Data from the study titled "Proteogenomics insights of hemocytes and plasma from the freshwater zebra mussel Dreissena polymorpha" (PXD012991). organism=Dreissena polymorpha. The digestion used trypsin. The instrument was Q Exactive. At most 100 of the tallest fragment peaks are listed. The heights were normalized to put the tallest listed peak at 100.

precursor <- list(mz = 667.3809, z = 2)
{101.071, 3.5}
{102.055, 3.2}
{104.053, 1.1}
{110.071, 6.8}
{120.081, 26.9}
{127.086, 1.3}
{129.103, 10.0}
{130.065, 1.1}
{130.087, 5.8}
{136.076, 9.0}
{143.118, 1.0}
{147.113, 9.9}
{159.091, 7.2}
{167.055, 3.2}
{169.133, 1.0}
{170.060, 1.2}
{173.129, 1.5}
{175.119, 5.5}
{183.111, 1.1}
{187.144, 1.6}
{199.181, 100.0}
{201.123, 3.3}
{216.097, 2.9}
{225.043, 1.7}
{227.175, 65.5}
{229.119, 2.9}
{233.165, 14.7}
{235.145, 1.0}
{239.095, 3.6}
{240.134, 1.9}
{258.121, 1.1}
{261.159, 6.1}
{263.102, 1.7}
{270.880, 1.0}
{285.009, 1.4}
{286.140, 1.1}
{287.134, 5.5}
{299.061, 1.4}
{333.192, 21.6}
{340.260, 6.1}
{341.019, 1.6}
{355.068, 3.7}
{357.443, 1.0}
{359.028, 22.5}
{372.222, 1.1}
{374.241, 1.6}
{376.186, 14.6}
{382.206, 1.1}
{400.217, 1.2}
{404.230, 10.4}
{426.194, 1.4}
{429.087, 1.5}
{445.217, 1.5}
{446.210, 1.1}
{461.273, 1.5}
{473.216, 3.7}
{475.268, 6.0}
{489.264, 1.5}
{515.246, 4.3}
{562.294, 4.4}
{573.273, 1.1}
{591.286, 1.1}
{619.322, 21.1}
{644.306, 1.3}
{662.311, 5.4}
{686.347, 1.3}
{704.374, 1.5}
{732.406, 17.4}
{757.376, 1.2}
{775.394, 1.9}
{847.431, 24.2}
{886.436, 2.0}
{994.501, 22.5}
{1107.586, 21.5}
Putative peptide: LILFDIGSAAWK
P(correct): 0.99
Mods: none
Precursor error: +2.3 ppm
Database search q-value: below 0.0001
Source protein: Glycogen [starch] synthase (DPMN_010027, A0A9D4N0R5)
Protein positions: 74-85
Neutral mass: 1332.747 Da
Residues the ladder does not order: none
Annotated peaks: 120.081: imm F; 129.103: y1-H2O; 130.087: y1-NH3; 147.113: y1; 159.091: imm W; 199.181: a2; 201.123: DI-CO internal; 216.097: GSA internal; 227.175: b2; 229.119: DI internal; 233.165: LF-CO internal; 261.159: LF internal; 263.102: FD internal; 286.140: DIG internal; 287.134: GSAA internal; 333.192: y2; 340.260: b3; 374.241: ILF internal; 376.186: LFD internal; 404.230: y3; 475.268: y4; 562.294: y5; 619.322: y6; 732.406: y7; 847.431: y8; 994.501: y9; 1107.586: y10